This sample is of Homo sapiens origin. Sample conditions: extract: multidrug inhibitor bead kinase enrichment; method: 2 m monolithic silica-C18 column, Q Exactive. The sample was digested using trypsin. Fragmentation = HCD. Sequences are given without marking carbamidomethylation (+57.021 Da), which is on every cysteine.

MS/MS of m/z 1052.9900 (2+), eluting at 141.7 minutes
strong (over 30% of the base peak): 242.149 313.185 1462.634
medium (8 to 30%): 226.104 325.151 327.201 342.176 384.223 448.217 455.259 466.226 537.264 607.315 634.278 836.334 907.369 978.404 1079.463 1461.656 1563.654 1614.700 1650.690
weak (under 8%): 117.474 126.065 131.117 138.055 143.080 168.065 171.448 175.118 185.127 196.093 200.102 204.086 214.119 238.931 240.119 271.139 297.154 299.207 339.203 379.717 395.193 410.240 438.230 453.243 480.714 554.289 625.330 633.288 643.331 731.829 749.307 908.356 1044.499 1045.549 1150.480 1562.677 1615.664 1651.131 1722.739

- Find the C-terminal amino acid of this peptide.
  R = arginine.

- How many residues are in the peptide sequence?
  It has 22 residues.

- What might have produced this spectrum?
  {"IQAAASTPTNATAASDAN(deam)TGDR": "confident, 99%"}

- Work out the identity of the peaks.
  175.118 = y1 +R, 448.217 = y4 +TGD, 634.278 = y6 +AN(deam), 749.307 = y7 +D, 836.334 = y8 +S, 907.369 = y9 +A, 978.404 = y10 +A, 1079.463 = y11 +T, 1150.480 = y12 +A, 1462.634 = y15 +PTN, 731.829 = y15^2, 1650.690 = y17 +ST, 242.149 = b2 +IQ, 313.185 = b3 +A, 384.223 = b4 +A, 455.259 = b5 +A, 643.331 = b7 +ST, 438.230 = b5-17, 625.330 = b7-18, 143.080 = internal AA, 200.102 = internal QA, 214.119 = internal AAA, 271.139 = internal QAA, 342.176 = internal QAAA

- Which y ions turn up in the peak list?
  y1, y4, y6, y7, y8, y9, y10, y11, y12, y15 and y17.

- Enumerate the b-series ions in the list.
  b2, b3, b4, b5 and b7.